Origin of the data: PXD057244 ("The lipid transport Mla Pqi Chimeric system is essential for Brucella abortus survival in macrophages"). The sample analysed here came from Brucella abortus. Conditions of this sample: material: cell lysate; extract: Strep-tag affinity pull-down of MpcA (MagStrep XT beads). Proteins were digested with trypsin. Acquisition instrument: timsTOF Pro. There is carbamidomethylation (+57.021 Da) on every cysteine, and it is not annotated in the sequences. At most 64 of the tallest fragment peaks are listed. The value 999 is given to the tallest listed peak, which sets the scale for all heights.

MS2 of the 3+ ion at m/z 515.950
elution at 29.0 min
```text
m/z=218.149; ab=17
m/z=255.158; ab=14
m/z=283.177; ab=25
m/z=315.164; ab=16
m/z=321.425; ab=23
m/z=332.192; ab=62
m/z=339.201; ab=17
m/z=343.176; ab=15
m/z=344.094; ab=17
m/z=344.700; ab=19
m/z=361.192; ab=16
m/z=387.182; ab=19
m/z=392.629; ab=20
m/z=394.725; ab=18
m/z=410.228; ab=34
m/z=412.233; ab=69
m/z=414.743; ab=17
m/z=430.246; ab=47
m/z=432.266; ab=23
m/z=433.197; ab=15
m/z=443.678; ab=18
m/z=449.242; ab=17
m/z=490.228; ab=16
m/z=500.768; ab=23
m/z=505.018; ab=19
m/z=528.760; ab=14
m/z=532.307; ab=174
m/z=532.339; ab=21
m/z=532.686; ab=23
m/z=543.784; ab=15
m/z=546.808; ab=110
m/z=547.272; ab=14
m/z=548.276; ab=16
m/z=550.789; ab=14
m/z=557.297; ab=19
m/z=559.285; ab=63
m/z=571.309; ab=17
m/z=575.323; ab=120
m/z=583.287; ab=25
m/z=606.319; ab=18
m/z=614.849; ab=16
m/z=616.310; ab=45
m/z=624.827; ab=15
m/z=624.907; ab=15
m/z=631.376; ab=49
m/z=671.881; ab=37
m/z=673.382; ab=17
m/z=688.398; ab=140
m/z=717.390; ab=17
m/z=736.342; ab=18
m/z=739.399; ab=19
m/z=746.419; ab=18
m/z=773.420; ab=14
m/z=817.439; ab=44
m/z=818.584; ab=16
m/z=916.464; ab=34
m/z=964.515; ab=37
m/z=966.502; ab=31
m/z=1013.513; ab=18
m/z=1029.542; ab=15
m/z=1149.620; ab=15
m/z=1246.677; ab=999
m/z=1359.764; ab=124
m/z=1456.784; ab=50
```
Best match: ADLPGKFEGVTVNAK - confident
Cleavages seen: 11 of 14 | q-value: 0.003 | From protein: Sugar ABC transporter, periplasmic sugar-binding protein (BruAb1_0230, Q57FE7) | Protein positions: 25-39 | Organism: Brucella abortus | Measured neutral mass: 1544.828 Da | Specificity: one end was not made by the enzyme | Order not fixed by the main ion series: A1-D2, T11-V12, A14-K15
Interpreted peaks: y2 218.15; int. PGK 283.18; y3-NH3 315.16; y3 332.19; y7^2 344.70; int. PGKF 430.25; y5 532.31; y10^2 546.81; int. PGKFE 559.29; y11^2 575.32; int. PGKFEG 616.31; y6 631.38; y13-NH3^2 671.88; y7 688.40; precursor^2 773.42; y8 817.44; y9 964.52; y11 1149.62; y12 1246.68; y13 1359.76; y14-H2O 1456.78